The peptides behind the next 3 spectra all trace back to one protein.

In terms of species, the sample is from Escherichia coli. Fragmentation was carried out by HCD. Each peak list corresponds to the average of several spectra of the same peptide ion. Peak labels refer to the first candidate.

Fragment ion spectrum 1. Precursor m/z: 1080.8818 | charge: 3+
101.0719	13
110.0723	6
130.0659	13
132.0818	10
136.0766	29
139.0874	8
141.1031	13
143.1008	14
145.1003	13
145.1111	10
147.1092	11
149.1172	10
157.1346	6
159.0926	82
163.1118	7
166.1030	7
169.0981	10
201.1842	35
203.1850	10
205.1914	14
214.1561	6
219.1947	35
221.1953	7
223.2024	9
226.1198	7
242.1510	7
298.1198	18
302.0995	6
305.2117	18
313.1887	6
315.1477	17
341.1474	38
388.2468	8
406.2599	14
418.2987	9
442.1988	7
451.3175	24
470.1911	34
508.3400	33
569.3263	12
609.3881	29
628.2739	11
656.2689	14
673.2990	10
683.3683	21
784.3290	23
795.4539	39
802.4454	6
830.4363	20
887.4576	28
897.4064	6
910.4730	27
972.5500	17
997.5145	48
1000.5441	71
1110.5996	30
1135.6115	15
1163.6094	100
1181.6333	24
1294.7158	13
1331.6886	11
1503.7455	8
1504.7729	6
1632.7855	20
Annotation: 101.0719 imm. Q; 136.0766 imm. Y; 141.1031 PA-28 internal; 159.0926 imm. W; 169.0981 PA internal; 214.1561 QL-28 internal; 226.1198 PAG internal; 242.1510 QL internal; 302.0995 GDE internal; 305.2117 tag ion; 313.1887 QLA internal; 315.1477 WQ internal; 341.1474 PAGD internal; 406.2599 b1; 451.3175 y1; 470.1911 PAGDE internal; 508.3400 y2; 569.3263 b2; 609.3881 y3; 656.2689 PAGDEW internal; 683.3683 b3; 795.4539 y5; 802.4454 a4; 830.4363 b4; 887.4576 b5; 910.4730 y6; 972.5500 a6; 997.5145 y7; 1000.5441 b6; 1110.5996 y8; 1135.6115 a7; 1163.6094 b7; 1181.6333 y9; 1294.7158 y10; 1331.6886 b9; 1503.7455 b11; 1504.7729 b11 isotope; 1632.7855 b12
Possible sequences:
1) (+304.21)-TYNFGLYPAGDEWQLALSDGETGK(+304.21) | 0.99

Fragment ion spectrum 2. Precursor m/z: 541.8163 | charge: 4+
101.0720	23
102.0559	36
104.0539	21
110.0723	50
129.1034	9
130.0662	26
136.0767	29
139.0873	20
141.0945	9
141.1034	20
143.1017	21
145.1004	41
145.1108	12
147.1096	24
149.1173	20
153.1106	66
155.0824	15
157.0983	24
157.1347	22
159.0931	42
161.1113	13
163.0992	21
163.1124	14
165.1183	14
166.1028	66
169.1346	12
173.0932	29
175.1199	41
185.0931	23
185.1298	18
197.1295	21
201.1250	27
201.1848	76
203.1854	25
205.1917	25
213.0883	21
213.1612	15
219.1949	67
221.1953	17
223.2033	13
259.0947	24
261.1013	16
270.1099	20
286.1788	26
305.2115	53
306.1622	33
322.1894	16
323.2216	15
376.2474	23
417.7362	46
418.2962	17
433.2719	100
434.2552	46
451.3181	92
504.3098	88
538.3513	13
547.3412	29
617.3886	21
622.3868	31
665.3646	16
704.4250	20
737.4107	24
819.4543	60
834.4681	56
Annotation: 101.0720 imm. Q; 270.1099 PDG internal; 286.1788 ITA internal; 305.2115 tag ion; 417.7362 y5^2; 433.2719 b1; 451.3181 y1; 504.3098 b2; 617.3886 b3; 622.3868 y3; 704.4250 b4; 737.4107 y4; 819.4543 b5; 834.4681 y5
Possible sequences:
1) (+304.21)-QALSDITAILPDGNK(+304.21) | 0.99

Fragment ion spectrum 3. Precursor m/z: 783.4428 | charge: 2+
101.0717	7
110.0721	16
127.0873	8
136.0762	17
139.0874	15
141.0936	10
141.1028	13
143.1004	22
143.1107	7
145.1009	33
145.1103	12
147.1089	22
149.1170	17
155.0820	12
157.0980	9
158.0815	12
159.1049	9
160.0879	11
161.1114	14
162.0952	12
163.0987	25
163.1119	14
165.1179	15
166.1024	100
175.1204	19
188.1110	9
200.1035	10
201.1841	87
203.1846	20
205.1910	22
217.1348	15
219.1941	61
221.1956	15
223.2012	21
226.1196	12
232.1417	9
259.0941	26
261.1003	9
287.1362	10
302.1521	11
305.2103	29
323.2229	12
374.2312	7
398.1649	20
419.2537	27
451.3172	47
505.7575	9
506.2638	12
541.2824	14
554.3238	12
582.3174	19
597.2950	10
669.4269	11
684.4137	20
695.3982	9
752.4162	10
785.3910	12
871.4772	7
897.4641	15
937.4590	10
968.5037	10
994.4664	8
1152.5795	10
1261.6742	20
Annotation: 136.0762 imm. Y; 305.2103 tag ion; 419.2537 b1; 451.3172 y1; 554.3238 a2; 582.3174 b2; 669.4269 y3; 695.3982 b3; 871.4772 y5; 897.4641 b5; 968.5037 b6
Possible sequences:
1) (+304.21)-NYLSDAFK(+304.21) | 0.99

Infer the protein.
Maltose/maltodextrin transport system permease protein MalF (malF, P02916).

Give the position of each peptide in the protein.
TYNFGLYPAGDEWQLALSDGETGK (119-142), NYLSDAFK (143-150), QALSDITAILPDGNK (181-195).

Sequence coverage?
Residue count: 47 covered of 514 total (9%).